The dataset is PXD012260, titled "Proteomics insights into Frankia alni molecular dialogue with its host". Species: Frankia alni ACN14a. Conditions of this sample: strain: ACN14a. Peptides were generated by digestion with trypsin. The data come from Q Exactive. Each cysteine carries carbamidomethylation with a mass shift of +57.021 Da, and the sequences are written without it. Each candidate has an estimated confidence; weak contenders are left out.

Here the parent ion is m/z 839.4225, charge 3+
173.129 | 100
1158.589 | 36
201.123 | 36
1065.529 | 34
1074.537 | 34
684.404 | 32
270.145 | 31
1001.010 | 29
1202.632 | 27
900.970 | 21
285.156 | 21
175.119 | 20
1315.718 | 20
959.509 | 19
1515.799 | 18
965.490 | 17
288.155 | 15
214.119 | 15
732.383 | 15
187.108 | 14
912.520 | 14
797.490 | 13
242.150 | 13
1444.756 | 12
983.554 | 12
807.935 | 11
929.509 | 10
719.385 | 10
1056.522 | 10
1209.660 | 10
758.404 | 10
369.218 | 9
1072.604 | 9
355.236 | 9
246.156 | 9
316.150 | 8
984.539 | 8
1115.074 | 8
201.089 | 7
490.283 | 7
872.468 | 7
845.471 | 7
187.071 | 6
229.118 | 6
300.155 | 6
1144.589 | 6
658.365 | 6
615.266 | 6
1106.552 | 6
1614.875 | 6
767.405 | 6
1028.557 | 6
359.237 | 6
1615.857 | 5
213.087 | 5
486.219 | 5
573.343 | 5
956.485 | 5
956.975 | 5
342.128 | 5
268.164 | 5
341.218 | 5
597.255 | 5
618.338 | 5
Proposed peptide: SISVEAEGEVAELKDNINQMIAR
Chance of being right: 90%
Elemental formula: C105H178N30O39S
Calculated monoisotopic mass: 2515.2588 Da
Matched intensity: 73%
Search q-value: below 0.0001
Fragment matches:
175.119: y(1)
246.156: y(2)
359.237: y(3)
490.283: y(4)
618.338: y(5)
732.383: y(6)
845.471: y(7)
959.509: y(8)
1074.537: y(9)
1202.632: y(10)
1315.718: y(11)
658.365: y(11)^2
1444.756: y(12)
1515.799: y(13)
758.404: y(13)^2
1614.875: y(14)
807.935: y(14)^2
872.468: y(15)^2
900.970: y(16)^2
965.490: y(17)^2
1001.010: y(18)^2
1065.529: y(19)^2
1115.074: y(20)^2
1158.589: y(21)^2
201.123: b(2)
288.155: b(3)
1056.522: y(9)-H2O
956.485: y(17)-H2O^2
956.975: y(17)-NH3^2
1106.552: y(20)-NH3^2
270.145: b(3)-H2O
369.218: b(4)-H2O
173.129: a(2)
187.071: internal EG
187.108: internal SV
201.089: internal EA
229.118: internal VE
300.155: internal VEA
316.150: internal SVE